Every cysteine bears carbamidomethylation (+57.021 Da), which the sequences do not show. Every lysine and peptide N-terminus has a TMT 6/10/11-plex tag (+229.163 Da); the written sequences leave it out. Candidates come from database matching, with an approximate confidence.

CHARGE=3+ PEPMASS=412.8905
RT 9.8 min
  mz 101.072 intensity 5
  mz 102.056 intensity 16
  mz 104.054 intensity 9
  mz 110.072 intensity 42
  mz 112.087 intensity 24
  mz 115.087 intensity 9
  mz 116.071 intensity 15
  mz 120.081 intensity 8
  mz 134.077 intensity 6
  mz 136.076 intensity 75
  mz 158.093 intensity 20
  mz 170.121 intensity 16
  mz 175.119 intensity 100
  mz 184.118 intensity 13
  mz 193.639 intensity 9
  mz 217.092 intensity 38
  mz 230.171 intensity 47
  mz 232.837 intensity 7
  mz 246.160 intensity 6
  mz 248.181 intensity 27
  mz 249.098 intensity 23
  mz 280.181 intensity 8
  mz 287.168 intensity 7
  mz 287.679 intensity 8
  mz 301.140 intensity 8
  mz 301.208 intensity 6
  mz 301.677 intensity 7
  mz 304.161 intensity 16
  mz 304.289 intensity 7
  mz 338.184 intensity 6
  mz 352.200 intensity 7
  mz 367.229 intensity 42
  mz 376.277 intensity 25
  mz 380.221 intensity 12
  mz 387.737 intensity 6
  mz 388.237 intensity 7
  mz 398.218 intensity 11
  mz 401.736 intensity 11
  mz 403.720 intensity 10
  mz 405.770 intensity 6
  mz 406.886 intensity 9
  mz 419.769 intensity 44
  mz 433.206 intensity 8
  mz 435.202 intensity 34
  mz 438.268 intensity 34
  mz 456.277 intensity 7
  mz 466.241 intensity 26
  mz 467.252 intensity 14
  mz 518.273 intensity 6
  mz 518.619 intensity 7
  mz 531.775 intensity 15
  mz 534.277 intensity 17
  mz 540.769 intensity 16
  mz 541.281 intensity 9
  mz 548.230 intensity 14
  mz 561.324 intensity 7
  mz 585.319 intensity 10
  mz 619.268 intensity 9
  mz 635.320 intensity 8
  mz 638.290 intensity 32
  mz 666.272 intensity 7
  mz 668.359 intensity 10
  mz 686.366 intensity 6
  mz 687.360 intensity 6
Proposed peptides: {"RSETVMER": "99%"}
Modifications: only the fixed ones; Molecular formula: C47[13C]4H90N15[15N]O17S; Mass error: +0.1 ppm; Bond coverage: 6 of 7; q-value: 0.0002; Source protein: RCG56860, isoform CRA_a (Zcchc18, A6KNV0); Residues: 280-287; Measured neutral mass: 1235.650 Da; Stretches of unproven order: S2-E3
Explained peaks:
175.119,y1
304.161,y2
435.202,y3
534.277,y4
635.320,y5
193.639,b1^2+
301.677,b3^2+
352.200,b4^2+
401.736,b5^2+
467.252,b6^2+
531.775,b7^2+
158.093,y1-NH3
456.277,b2-NH3
585.319,b3-NH3
686.366,b4-NH3
406.886,precursor-H2O^3+
102.056,Imm-E
104.054,Imm-M
112.087,Imm-R-NH3
230.171,tag ion

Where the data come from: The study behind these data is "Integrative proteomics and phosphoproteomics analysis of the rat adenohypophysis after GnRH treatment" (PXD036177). The sample comes from Rattus norvegicus. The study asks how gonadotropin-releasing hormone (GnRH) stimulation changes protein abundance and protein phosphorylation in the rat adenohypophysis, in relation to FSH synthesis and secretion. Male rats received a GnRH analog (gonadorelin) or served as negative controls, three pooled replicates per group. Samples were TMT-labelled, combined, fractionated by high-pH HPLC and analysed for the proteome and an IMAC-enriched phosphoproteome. Recorded for this sample: material: adenohypophysis; multiplexed conditions: negative control and GnRH (gonadorelin) treated. The enzyme used for digestion was trypsin. Instrument and fragmentation method: Q Exactive HF, HCD.